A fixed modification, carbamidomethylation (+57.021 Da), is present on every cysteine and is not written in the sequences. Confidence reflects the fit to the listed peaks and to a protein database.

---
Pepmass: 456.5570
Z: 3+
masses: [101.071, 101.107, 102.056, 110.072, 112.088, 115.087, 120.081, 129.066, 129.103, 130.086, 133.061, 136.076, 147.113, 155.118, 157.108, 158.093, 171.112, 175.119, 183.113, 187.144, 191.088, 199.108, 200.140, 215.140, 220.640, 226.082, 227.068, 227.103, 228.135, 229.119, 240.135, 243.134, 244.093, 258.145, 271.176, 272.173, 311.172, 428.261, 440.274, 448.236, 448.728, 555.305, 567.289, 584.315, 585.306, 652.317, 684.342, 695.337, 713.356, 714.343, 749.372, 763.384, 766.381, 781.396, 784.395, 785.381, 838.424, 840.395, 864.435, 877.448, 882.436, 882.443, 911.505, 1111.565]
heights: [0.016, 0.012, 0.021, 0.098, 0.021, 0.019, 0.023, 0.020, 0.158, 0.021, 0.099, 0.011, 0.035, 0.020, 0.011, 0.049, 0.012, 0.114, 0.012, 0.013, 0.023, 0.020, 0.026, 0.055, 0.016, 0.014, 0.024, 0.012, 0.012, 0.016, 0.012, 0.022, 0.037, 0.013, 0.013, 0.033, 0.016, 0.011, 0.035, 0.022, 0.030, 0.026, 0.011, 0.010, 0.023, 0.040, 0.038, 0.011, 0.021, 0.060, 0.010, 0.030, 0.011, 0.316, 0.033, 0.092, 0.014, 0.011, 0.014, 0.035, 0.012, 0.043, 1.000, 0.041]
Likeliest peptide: DQELTPEDHKR
P(correct): 99%
Could also be: none close
Modifications: none | Chemical formula: C56H90N18O22 | Calculated monoisotopic mass: 1366.6477 Da | Explained intensity: 30% | Neutral mass: 1366.649 Da
Annotated peaks:
m/z 781.396: y6
m/z 175.119: y1
m/z 110.072: Imm-H
m/z 158.093: y1-NH3
m/z 882.443: y7
m/z 684.342: y5
m/z 244.093: b2
m/z 440.274: y3
m/z 763.384: y6-H2O
m/z 555.305: y4
m/z 227.068: b2-NH3
m/z 112.088: Imm-R-NH3
m/z 102.056: Imm-E
m/z 220.640: y3^2+
m/z 101.071: Imm-Q
m/z 226.082: b2-H2O
m/z 864.435: y7-H2O
m/z 101.107: Imm-K
m/z 157.108: y1-H2O

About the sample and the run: The material is from Streptomyces rimosus subsp. rimosus. Recorded for this sample: material: cells. The proteins were cleaved with trypsin. For these measurements the instrument was Q Exactive HF. Where isotope peaks gave a fragment's charge, it was converted to its singly charged m/z.